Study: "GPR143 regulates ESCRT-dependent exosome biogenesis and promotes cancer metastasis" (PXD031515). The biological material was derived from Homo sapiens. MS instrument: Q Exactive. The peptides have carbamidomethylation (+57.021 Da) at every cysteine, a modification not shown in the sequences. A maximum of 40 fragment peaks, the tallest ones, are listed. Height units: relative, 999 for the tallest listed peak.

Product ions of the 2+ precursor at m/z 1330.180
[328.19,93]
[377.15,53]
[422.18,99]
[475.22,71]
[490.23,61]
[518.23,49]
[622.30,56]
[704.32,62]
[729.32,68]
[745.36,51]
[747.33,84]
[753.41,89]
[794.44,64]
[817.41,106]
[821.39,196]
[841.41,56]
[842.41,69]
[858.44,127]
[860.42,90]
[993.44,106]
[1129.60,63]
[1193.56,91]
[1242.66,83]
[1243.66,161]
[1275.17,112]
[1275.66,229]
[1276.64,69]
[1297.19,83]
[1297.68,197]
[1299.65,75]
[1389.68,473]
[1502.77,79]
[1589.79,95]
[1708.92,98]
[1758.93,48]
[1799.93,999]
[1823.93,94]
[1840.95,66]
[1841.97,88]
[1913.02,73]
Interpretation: none found